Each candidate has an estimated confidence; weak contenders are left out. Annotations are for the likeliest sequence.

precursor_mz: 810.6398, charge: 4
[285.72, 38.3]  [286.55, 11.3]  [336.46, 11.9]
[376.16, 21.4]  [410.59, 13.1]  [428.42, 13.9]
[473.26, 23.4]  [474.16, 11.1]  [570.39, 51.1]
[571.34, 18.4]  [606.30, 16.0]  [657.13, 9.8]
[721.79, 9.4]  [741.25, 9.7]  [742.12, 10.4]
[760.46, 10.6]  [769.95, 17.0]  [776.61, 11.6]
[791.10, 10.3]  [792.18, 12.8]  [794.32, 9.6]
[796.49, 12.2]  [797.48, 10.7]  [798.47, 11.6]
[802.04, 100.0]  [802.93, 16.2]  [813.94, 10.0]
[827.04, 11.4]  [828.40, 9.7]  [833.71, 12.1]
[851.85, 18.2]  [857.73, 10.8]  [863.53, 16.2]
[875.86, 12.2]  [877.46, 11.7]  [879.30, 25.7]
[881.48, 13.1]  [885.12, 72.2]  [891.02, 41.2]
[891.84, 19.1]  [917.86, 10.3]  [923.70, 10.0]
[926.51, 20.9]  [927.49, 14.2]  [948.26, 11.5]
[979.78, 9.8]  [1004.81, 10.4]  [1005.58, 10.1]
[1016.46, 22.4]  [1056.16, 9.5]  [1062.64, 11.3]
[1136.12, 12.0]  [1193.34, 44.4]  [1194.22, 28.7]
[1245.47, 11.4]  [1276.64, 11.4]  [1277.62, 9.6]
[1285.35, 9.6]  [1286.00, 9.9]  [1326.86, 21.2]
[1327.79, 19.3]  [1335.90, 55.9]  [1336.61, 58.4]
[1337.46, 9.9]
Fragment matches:
376.16	y1 +K[+229.1629]
473.26	y2 +P
570.39	y3 +P
285.72	y3++
336.46	y4++ +T
428.42	y6++ +PS
851.85	y15++
794.32	b7
769.95	b15++
798.47	b16++ +G
827.04	b17++ +G
891.02	b18++ +Q
926.51	b19++ +A
1004.81	b21++ +GV
1193.34	b24++ +DFD
1285.35	b26++ +PS
1335.90	b27++ +T
948.26	b9-H2O
571.34	y3 iso1
Rank 1: GSHHPDYTALSSGDLGGQAGVDFDPSTPPK[+229.1629]
Probability correct: 0.90
Modifications: a TMT 6/10/11-plex tag on K30; Calculated monoisotopic mass: 3238.5370 Da; Precursor mass error: -2.1 ppm; Share of listed intensity explained: 36%; Bond coverage: 12 of 29; From protein: Leucine zipper putative tumor suppressor 1 (LZTS1, Q9Y250); Residues: 76-105; Protein's organism: Homo sapiens; Order not shown by the fragments: G1-Y7, T8-L15, G20-V21, D22-D24, P25-S26

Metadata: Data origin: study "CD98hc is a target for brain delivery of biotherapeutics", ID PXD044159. Taxonomy: Homo sapiens. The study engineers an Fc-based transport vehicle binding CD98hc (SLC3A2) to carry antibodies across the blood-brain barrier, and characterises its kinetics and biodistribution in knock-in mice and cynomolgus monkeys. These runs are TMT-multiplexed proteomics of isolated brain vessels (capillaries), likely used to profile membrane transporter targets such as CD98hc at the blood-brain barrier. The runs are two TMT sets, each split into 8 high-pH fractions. Digestion was done with trypsin. The measurements used Orbitrap Fusion as the mass spectrometer and CID for fragmentation. Fragments were measured at unit resolution, so match them within 0.5 m/z.